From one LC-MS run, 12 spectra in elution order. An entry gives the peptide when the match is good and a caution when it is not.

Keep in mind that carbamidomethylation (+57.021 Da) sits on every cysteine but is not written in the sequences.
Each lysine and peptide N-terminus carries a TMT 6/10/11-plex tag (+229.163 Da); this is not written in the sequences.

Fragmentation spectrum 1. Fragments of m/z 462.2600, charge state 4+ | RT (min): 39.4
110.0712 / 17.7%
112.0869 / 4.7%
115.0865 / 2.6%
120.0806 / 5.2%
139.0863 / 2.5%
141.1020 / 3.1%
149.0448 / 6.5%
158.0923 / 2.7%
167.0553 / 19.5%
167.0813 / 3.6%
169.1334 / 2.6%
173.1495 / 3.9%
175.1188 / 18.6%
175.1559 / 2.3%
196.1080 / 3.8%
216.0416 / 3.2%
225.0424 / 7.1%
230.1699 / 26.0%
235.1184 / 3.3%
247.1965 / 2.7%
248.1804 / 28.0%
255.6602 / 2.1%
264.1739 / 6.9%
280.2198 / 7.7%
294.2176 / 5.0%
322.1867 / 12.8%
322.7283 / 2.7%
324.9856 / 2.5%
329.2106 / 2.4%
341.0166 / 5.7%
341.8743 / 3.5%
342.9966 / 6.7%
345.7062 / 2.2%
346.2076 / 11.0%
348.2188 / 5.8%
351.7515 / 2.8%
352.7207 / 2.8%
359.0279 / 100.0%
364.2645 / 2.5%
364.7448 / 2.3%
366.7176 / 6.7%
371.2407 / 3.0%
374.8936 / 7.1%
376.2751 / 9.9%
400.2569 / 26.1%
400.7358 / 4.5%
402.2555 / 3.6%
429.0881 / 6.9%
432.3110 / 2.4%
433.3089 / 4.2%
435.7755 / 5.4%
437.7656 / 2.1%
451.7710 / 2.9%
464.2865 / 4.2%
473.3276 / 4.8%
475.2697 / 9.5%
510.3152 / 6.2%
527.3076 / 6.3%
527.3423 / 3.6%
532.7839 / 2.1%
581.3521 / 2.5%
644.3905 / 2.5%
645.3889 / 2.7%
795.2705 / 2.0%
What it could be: none found

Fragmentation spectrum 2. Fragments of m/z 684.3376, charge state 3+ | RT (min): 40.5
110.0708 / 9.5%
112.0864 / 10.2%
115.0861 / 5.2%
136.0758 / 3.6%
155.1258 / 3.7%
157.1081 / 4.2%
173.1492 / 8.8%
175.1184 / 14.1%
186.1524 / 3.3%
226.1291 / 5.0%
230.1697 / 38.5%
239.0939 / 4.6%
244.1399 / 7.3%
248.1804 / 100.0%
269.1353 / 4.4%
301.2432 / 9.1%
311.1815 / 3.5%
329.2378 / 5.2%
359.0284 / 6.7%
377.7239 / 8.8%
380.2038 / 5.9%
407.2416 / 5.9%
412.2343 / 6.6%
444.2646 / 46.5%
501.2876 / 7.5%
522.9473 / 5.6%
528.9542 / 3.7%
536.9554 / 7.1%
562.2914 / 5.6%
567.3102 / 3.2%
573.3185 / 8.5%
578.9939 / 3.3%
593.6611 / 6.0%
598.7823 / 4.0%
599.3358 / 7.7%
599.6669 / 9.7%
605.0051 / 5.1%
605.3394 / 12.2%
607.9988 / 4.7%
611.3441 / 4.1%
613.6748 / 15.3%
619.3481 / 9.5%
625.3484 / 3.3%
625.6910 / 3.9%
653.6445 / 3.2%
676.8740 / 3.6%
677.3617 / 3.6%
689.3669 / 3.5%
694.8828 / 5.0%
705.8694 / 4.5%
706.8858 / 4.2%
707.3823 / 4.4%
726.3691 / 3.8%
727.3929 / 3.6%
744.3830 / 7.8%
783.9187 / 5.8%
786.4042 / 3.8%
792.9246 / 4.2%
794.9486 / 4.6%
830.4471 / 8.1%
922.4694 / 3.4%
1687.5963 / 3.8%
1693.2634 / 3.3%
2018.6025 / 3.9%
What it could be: no confident match

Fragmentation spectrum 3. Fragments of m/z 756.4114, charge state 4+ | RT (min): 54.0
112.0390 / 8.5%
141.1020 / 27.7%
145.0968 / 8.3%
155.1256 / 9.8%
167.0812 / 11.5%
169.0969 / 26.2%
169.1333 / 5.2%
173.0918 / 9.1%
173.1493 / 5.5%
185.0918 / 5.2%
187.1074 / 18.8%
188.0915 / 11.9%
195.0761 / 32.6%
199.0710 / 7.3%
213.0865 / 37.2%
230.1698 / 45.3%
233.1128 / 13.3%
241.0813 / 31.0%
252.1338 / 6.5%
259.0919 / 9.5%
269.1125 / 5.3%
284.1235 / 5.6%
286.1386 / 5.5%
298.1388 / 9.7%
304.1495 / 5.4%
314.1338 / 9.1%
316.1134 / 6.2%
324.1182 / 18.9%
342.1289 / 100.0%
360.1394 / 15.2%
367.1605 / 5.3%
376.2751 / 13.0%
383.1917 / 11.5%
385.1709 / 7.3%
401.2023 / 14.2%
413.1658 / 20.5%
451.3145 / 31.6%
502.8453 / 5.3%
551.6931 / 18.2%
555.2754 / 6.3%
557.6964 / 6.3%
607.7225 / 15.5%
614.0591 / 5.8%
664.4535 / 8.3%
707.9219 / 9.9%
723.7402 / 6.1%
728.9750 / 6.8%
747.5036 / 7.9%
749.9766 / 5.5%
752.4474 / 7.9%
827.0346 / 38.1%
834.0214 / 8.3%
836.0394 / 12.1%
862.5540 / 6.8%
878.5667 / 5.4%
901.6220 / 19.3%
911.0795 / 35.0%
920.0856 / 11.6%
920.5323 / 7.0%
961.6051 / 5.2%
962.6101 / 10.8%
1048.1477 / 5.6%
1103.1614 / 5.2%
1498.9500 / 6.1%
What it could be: none found

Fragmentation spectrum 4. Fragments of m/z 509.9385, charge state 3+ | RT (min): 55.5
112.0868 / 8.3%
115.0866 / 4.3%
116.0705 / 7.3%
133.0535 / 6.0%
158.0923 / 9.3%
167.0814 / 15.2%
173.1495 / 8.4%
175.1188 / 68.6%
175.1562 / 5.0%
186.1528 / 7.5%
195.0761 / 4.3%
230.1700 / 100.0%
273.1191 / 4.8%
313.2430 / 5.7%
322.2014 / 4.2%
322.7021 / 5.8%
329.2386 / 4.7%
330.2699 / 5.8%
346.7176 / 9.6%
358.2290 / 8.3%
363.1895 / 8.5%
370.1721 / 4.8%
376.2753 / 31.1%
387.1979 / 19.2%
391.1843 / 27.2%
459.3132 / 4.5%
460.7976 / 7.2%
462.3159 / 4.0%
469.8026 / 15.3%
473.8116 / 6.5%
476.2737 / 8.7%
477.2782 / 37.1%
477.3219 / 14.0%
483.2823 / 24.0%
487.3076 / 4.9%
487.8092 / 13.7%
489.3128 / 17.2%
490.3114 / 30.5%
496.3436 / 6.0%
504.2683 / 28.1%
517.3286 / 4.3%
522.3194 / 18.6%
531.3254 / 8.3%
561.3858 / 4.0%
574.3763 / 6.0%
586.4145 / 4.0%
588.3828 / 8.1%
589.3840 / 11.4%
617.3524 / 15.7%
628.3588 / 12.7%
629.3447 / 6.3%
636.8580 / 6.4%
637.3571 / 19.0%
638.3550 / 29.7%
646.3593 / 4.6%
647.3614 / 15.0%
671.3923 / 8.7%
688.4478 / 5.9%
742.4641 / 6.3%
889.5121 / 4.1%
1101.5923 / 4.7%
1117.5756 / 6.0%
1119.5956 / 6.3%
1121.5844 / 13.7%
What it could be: no peptide assigned

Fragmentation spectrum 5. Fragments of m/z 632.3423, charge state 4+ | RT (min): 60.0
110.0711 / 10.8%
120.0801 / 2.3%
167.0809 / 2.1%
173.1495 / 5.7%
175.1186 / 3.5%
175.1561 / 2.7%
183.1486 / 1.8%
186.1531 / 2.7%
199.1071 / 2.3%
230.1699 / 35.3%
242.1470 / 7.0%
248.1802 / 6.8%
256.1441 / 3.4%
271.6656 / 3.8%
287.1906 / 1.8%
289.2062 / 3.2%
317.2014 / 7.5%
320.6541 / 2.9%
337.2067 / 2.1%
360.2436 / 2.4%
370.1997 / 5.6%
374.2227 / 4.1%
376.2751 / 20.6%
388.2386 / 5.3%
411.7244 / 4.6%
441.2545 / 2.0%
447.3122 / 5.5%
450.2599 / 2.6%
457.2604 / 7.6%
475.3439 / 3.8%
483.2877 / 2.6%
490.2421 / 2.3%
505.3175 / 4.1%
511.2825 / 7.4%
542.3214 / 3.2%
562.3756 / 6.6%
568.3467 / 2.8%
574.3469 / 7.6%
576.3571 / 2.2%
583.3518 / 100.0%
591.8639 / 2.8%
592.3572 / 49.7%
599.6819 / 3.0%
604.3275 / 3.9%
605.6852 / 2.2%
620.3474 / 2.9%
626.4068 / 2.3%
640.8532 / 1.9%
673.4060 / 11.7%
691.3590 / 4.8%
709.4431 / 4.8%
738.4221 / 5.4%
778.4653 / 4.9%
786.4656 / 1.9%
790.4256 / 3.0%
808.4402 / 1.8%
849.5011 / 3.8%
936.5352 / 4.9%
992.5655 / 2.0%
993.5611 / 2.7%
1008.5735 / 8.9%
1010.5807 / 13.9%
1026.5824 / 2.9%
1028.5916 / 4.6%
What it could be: none found

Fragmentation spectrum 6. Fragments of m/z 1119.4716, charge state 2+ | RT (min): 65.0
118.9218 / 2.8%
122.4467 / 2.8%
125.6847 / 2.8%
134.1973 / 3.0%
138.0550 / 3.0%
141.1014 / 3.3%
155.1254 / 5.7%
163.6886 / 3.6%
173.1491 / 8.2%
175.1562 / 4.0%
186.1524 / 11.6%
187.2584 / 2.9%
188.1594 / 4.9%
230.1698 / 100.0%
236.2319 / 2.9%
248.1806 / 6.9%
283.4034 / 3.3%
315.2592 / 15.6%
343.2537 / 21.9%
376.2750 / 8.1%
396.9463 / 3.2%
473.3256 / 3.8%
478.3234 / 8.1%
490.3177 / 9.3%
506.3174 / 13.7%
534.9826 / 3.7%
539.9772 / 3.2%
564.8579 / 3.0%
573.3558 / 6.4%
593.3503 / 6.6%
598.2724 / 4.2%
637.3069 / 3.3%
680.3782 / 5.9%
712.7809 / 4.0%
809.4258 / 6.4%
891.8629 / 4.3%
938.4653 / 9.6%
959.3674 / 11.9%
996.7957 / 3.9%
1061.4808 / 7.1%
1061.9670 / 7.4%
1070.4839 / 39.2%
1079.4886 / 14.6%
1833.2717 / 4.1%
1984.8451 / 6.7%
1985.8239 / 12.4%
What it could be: not identified

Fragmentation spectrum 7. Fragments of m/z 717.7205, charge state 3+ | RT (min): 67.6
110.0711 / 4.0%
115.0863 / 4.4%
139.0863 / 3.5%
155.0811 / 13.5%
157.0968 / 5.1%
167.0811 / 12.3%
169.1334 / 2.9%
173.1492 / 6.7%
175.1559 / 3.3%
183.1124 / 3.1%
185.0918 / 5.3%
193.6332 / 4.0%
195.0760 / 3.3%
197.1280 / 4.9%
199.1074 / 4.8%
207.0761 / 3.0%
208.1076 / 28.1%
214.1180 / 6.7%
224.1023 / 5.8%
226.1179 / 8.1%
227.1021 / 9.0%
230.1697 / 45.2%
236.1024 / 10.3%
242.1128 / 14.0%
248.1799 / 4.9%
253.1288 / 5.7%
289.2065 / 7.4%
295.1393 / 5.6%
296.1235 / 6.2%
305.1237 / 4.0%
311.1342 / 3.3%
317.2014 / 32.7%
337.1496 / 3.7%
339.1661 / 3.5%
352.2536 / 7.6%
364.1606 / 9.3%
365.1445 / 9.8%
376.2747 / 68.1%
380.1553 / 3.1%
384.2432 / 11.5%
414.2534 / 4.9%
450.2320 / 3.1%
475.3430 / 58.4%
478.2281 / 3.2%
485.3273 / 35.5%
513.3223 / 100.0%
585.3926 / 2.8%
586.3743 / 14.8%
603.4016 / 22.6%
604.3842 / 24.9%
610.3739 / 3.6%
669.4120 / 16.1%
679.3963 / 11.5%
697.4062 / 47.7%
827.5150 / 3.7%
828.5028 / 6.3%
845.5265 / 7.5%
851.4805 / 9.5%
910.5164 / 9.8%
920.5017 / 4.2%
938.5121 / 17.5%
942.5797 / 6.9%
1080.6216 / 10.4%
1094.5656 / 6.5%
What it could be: no confident match

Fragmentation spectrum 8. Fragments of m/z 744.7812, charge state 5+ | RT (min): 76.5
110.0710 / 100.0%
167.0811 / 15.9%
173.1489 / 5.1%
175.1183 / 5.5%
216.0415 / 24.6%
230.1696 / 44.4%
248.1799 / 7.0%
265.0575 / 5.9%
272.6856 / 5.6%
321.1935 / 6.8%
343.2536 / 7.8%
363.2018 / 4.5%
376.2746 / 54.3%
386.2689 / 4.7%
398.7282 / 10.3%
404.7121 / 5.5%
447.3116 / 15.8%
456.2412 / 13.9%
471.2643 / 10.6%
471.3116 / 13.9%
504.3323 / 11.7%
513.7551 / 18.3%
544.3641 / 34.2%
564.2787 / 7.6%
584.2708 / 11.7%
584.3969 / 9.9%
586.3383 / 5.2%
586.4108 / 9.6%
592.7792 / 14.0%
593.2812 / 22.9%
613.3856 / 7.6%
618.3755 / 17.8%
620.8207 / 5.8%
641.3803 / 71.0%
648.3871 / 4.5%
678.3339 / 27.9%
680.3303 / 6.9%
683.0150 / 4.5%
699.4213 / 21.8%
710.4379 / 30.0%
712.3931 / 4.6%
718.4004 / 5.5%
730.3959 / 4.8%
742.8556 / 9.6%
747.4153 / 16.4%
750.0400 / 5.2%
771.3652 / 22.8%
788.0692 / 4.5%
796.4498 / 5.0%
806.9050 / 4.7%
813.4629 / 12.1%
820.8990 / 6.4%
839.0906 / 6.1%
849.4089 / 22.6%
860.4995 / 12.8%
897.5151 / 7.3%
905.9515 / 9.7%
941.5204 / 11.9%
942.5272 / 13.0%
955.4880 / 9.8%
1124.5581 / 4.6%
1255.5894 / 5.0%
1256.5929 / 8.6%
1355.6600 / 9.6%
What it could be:
  RPTPNDDTLDEGVGLVHSNIATEHIPS[+79.9663]PAK with an M+1 precursor [0.85]
  something unlisted [0.15]
What each peak is:
110.0710	H immonium
376.2746	y_1
230.1696	whole tag
544.3641	y_3
710.4379	y_5-H3PO4
447.3116	y_2
955.4880	y_15++
905.9515	y_14++
613.3856	y_4-H3PO4
272.6856	y_3++
404.7121	y_5++
386.2689	b_1

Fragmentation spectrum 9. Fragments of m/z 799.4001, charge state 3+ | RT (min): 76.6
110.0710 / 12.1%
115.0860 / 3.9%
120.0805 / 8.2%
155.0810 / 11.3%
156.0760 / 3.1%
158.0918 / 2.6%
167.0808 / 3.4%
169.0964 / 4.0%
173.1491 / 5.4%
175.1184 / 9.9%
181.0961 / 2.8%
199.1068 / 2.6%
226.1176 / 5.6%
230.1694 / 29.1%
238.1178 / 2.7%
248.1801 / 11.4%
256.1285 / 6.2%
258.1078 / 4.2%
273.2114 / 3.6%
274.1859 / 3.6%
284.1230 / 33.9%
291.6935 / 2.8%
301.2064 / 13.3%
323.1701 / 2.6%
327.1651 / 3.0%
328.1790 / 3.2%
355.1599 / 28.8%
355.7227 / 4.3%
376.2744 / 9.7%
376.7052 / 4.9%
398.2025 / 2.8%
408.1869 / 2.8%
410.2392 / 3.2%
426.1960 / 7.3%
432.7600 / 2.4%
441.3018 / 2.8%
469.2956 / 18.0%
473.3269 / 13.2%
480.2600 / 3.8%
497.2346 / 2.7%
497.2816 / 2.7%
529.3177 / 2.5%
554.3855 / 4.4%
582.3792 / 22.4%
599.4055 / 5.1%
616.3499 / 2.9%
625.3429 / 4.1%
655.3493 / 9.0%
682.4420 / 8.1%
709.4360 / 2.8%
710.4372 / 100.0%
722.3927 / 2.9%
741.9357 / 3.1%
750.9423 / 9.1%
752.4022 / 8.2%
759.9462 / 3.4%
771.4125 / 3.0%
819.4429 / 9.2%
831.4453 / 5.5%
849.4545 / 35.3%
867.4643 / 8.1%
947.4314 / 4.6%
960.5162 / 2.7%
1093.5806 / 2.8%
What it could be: no reliable match

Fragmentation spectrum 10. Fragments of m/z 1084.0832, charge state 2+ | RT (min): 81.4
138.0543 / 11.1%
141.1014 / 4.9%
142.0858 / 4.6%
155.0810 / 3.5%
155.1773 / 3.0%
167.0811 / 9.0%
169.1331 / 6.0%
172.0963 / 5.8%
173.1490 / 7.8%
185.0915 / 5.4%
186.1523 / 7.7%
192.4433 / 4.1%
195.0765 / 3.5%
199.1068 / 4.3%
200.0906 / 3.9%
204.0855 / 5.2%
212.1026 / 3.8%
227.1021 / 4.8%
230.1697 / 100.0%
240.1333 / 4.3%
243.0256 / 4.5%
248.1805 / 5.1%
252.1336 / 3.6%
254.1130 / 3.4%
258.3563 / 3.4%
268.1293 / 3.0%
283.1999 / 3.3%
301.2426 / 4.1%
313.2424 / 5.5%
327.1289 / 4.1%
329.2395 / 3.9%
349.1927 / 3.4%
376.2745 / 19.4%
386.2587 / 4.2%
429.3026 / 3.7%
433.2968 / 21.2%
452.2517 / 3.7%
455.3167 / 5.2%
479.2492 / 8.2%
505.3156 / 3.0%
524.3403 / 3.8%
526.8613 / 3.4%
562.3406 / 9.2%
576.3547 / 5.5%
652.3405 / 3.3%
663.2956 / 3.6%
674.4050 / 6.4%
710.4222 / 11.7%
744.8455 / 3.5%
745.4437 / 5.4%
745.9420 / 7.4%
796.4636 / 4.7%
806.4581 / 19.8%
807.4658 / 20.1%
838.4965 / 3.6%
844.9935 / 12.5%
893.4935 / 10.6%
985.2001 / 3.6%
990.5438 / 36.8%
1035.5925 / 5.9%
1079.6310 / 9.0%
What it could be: no peptide assigned

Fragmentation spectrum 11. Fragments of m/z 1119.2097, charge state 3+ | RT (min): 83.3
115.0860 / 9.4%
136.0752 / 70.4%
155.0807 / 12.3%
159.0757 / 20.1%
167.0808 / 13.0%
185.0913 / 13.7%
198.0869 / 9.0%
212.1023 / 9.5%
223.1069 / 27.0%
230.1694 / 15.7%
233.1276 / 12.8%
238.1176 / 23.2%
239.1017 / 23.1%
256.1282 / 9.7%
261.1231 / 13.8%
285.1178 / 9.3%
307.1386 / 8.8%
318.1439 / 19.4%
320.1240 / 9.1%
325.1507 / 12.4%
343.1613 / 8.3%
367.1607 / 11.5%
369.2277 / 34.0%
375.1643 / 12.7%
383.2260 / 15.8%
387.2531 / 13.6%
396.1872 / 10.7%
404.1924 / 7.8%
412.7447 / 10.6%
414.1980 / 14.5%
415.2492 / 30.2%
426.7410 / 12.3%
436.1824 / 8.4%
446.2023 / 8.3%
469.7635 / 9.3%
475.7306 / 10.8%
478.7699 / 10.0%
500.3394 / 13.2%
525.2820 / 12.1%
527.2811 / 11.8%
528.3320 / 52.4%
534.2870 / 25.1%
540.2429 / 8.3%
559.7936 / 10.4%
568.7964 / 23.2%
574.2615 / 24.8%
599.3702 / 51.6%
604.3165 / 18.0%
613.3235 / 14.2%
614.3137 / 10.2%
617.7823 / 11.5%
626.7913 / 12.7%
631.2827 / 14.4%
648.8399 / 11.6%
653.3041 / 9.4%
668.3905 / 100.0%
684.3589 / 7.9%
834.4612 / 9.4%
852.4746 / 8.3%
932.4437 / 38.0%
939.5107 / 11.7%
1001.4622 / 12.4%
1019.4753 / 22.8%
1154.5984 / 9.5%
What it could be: not identified

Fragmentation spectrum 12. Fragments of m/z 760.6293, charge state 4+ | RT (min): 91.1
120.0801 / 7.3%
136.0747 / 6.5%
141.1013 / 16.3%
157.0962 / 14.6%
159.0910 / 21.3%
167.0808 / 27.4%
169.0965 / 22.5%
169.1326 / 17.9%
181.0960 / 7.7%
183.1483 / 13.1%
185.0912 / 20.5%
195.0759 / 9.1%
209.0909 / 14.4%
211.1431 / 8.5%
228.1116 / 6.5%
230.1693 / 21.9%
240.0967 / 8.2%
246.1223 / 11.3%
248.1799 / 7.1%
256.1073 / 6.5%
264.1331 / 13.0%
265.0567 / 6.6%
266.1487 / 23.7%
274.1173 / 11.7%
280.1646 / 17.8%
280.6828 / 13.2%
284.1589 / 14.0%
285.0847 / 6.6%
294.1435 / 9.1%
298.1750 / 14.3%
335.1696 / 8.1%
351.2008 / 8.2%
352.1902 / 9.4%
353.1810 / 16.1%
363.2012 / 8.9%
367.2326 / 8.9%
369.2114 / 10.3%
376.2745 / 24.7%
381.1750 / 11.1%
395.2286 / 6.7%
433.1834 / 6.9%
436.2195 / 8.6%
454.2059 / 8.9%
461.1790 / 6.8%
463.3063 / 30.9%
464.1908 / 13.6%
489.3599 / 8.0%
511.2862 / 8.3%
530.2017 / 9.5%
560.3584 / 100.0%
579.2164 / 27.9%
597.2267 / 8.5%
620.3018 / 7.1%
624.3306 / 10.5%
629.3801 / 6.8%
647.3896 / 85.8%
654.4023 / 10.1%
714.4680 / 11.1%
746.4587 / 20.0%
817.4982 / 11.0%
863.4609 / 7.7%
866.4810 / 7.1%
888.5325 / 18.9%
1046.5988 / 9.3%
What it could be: no peptide assigned

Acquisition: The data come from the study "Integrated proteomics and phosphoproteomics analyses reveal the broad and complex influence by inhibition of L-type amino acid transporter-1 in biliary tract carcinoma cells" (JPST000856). Species sampled: Homo sapiens. The sample: strain: HuCCT1; material: biliary tract cancer cells; extract: IMAC phosphopeptide enrichment. Proteins were cut into peptides with trypsin. Note that the instrument was Q Exactive.